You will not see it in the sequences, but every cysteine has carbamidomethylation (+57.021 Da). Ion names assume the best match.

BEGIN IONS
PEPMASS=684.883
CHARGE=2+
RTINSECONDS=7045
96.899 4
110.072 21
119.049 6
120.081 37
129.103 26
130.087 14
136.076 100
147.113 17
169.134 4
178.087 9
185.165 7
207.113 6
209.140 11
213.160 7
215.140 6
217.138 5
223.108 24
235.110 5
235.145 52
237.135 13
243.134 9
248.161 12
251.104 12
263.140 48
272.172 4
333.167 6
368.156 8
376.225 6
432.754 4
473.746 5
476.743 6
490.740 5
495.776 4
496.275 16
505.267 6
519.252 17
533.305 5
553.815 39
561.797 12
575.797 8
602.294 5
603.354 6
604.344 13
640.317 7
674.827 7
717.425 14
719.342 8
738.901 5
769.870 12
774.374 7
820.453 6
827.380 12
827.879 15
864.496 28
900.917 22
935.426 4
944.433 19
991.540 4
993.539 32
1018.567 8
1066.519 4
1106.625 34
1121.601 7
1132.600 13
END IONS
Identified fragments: 147.11 y(1); 248.16 y(2); 533.31 y(4); 604.34 y(5); 717.43 y(6); 864.50 y(7); 432.75 y(7)^2; 993.54 y(8); 1106.63 y(9); 553.82 y(9)^2; 603.35 y(10)^2; 263.14 b(2); 376.23 b(3); 505.27 b(4); 1121.60 b(9); 129.10 y(1)-H2O; 130.09 y(1)-NH3; 235.15 a(2); 185.17 internal-VI-CO; 213.16 internal-VI; 215.14 internal-IE-CO; 243.13 internal-IE; 120.08 imm. F; 136.08 imm. Y
Proposed sequence: YVIEFIARETK (prob. 0.99)
Modifications: none
Elemental formula: C64H101N15O18
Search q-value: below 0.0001
Residues whose order the peaks leave open: R8-E9

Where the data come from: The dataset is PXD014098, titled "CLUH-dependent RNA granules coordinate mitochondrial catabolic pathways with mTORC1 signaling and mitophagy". Origin (species): Mus musculus. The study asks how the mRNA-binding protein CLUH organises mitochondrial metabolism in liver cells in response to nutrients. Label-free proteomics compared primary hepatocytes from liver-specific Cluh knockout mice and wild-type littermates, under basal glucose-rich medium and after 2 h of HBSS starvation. Recorded for this sample: material: primary hepatocytes; genotype: liver-specific Cluh knockout. The protease used was trypsin. Instrument: Q Exactive; fragmentation: HCD.